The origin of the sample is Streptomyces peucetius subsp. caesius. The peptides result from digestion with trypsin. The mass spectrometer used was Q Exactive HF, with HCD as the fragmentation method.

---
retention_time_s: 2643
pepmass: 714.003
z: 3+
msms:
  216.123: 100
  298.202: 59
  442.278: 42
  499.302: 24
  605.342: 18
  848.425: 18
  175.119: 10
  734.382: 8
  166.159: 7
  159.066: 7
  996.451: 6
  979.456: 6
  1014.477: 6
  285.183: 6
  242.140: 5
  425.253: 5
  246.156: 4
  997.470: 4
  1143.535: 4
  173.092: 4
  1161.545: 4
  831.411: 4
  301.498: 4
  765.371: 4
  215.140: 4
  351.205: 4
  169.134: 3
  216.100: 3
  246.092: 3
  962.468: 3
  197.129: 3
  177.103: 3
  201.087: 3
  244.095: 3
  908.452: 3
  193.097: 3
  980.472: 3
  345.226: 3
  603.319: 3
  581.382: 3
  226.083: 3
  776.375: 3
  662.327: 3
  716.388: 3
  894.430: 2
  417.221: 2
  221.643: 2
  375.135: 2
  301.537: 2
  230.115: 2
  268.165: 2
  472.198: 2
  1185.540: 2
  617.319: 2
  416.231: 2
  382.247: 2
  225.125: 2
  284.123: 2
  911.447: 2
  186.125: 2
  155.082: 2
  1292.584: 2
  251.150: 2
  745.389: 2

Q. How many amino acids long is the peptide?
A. Length: 19 residues.

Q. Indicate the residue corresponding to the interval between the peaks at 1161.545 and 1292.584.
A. The spacing of 131.039 matches methionine (M), whose residue mass is 131.040.

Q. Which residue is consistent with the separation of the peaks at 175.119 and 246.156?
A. The residue mass of alanine (A) is 71.037, which matches the gap of 71.037.

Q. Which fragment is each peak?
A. 175.119 is y1, 246.156 is y2, 345.226 is y3, 442.278 is y4, 221.643 is y4++, 605.342 is y5, 734.382 is y6, 848.425 is y7, 979.456 is y8, 201.087 is b2, 1014.477 is b10, 1161.545 is b11, 1292.584 is b12, 425.253 is y4-NH3, 831.411 is y7-NH3, 997.470 is y18-NH3++, 284.123 is b3-H2O, 662.327 is b6-H2O, 776.375 is b8-H2O, 996.451 is b10-H2O, 1143.535 is b11-H2O, 173.092 is a2, 268.165 is internal-PVA, 375.135 is internal-MNE

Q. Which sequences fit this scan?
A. EATQIHGGYGFMNEYPVAR, probability 99%

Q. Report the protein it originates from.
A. Acyl-CoA dehydrogenase family protein (OGH68_12660, A0ABY6I5H7), residues 338 to 356.

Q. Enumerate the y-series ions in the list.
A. y1, y2, y3, y4, y5, y6, y7 and y8.

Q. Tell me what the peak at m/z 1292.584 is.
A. m/z 1292.584 is identified as b12, representing the first 12 residues (EATQIHGGYGFM), charge 1+.